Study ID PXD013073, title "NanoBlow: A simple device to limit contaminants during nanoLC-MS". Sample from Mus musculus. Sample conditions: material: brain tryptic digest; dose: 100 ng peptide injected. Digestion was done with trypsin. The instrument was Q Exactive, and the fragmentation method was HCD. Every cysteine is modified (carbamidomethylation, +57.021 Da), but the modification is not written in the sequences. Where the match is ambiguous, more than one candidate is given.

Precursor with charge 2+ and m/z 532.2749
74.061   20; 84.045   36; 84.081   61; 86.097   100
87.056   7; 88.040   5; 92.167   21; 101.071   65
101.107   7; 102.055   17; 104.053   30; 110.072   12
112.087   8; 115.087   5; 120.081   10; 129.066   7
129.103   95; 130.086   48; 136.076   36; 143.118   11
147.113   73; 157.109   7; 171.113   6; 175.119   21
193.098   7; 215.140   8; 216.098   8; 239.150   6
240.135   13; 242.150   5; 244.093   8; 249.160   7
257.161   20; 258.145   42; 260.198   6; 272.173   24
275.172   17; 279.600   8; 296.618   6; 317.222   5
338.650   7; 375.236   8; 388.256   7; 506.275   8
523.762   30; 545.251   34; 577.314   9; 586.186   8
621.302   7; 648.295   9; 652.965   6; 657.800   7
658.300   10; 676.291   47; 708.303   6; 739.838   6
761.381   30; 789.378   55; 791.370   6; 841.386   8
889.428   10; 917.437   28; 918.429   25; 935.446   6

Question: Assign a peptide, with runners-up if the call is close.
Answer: RMQEMLQK (high)

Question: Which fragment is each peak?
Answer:
84.045,immonium E-H2O
84.081,immonium K-NH3
86.097,immonium L/I
101.071,immonium Q
101.107,immonium K
102.055,immonium E
104.053,immonium M
112.087,immonium R-NH3
129.103,y1-H2O+
130.086,y1-NH3+
147.113,y1+
242.150,int(LQ)
257.161,y2-H2O+
258.145,y2-NH3+
275.172,y2+
338.650,b5++
388.256,y3+
523.762,precursor-NH3++
545.251,b4+
648.295,a5+
676.291,b5+
761.381,a6+
789.378,b6+
889.428,y7-H2O+
917.437,b7+

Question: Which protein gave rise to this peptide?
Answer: Septin-5 (Septin5, Q9Z2Q6), residues 354 to 361.

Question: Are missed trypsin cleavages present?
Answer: Yes; the enzyme missed 1, after R1.